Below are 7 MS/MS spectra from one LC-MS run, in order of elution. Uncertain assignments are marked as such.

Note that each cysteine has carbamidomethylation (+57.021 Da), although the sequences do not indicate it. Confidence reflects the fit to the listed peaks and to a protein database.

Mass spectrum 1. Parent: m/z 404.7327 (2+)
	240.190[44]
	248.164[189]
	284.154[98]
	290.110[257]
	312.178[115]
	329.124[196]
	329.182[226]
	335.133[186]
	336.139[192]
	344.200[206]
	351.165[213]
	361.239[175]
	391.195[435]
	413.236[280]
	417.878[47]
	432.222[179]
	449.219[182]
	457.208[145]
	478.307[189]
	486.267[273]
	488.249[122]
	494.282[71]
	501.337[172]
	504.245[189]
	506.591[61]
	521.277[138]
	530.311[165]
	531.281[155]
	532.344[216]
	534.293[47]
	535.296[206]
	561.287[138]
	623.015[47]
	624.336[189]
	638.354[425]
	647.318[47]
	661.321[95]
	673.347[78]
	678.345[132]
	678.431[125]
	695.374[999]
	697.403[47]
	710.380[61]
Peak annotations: nothing assigned
Peptide: unknown

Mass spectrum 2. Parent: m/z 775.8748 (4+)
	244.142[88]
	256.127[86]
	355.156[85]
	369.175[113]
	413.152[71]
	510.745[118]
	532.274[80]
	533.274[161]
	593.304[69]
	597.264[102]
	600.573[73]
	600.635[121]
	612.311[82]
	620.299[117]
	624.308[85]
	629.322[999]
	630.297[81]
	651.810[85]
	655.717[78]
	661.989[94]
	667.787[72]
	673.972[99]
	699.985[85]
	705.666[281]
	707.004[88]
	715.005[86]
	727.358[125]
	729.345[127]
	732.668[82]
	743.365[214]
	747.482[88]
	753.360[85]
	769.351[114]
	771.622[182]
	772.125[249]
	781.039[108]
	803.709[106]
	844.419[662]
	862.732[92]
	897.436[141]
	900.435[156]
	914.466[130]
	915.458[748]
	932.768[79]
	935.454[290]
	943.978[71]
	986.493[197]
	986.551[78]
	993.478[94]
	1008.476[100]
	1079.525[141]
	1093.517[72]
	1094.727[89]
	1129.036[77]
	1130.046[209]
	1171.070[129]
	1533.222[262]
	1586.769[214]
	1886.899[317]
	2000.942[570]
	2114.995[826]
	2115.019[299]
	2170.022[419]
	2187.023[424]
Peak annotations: nothing assigned
Peptide: none found

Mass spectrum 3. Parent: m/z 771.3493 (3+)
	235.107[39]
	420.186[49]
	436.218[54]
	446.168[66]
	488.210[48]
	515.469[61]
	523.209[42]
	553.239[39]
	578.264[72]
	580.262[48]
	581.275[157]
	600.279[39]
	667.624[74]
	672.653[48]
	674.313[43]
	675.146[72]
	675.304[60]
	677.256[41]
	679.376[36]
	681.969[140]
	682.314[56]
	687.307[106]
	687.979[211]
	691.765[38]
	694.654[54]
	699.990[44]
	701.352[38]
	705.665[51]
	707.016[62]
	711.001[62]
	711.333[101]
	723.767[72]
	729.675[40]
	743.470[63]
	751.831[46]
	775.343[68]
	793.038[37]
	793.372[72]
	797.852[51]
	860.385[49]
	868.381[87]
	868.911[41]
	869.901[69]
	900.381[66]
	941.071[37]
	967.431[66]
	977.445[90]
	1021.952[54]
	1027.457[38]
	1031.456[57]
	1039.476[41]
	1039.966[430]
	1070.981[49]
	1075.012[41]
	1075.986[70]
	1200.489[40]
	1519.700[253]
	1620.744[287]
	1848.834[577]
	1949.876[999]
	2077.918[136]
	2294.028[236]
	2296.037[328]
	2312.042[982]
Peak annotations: nothing assigned
Peptide: unassigned

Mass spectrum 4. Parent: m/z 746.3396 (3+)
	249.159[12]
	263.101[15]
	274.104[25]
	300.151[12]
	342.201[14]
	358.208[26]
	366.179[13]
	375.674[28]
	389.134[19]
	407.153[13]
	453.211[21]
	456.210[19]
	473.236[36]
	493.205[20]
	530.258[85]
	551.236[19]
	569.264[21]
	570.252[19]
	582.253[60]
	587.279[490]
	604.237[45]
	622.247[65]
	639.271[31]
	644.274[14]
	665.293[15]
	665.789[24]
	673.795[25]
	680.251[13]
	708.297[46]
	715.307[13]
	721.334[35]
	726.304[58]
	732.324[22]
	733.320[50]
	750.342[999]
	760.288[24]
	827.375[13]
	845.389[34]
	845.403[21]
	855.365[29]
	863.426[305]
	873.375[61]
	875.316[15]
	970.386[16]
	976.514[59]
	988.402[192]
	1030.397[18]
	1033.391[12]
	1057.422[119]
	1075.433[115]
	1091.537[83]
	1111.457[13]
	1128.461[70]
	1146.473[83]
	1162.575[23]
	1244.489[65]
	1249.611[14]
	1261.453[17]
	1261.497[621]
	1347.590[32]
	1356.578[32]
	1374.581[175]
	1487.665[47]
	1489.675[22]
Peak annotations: nothing assigned
Peptide: none found

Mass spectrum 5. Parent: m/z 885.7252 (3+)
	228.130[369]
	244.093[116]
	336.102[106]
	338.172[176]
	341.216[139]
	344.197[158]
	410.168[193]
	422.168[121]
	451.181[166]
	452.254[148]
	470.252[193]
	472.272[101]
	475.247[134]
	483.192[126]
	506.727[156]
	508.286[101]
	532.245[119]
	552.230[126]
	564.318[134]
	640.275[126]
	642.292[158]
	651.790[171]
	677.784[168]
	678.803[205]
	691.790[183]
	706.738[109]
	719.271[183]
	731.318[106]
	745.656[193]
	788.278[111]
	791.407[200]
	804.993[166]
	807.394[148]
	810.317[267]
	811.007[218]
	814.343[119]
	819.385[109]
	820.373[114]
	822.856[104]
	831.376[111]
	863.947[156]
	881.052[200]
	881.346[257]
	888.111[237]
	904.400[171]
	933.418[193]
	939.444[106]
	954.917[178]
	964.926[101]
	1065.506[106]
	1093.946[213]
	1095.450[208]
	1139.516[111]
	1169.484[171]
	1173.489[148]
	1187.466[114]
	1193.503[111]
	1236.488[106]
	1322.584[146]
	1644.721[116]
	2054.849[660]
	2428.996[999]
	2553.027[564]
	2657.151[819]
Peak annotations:
ion	m/z
y3 +HYR	475.247
y6 +TNE	819.385
y7 +N	933.418
y10^2 +M[+15.9949]YI	678.803
y16	2054.849
y19 +NEM	2428.996
b3 +ILN	341.216
b4 +E	470.252
b4-H2O	452.254
b6-NH3	731.318
b7-H2O	831.376
int. TYAD	451.181
int. M[+15.9949]TYA	483.192
Peptide: ILNEMM[+15.9949]TYADTM[+15.9949]YINTNEHYR - 0.55; or ILNEM[+15.9949]MTYADTM[+15.9949]YINTNEHYR - 0.30
Species: Flavobacterium johnsoniae

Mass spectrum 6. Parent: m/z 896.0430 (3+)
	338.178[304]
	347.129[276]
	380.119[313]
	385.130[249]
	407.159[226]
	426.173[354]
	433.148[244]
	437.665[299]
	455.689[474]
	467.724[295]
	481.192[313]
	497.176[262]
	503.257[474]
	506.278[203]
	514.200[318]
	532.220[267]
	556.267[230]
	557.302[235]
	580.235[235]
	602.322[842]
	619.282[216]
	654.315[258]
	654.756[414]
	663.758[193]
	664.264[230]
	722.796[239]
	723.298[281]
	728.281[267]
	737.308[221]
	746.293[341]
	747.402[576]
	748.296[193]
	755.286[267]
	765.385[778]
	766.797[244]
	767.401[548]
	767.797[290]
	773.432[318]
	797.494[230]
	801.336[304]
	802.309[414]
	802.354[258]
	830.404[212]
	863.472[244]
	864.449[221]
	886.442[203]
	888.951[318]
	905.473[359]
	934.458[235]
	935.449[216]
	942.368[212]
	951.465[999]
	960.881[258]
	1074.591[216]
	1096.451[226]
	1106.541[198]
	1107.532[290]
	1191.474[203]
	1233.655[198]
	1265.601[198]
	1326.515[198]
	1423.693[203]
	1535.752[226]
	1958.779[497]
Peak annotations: nothing assigned
Peptide: no confident match
Several fragments fit a peptide of similar m/z: CRAENDYATEDFMMWYVAEQR [z=3] - y4 503.257, y5 602.322, b6 746.293, y6 765.385, y7 951.465

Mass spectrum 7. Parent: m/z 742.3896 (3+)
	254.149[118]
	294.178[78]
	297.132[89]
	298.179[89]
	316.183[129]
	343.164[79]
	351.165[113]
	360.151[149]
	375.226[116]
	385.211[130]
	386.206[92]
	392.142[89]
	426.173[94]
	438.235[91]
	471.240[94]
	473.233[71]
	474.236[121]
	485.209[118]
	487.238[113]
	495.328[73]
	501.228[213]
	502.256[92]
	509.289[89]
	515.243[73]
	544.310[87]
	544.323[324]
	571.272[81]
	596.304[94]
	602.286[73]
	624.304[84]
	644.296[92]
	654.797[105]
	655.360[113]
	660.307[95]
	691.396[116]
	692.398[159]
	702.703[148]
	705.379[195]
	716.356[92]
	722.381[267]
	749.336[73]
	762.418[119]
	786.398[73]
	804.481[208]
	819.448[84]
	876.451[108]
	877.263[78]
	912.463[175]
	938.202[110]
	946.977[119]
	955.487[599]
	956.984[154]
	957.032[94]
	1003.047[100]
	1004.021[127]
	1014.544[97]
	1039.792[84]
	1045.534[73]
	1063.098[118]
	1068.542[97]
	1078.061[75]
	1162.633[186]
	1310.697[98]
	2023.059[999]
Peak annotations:
ion	m/z
y2 +FK	294.178
y4 +HI	544.323
y5 +F	691.396
y6 +L	804.481
y11^2	705.379
y14^2 +DNI	876.451
y16^2 +SA	955.487
y17 +L	2023.059
b3 +TTL	316.183
y16-NH3^2	946.977
b3-H2O	298.179
b4-H2O	385.211
b6-H2O	571.272
int. DNI	343.164
int. FDE	392.142
Peptide: TTLSADNITFDELLFHIFK - 0.90
Modifications: none | Calculated mass: 2224.1416 Da | Matched intensity: 39% | Species: Flavobacterium johnsoniae

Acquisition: The sample derives from Flavobacterium johnsoniae. Experimental condition: medium: CYE medium. Digestion: trypsin. Instrument for these spectra: timsTOF Pro.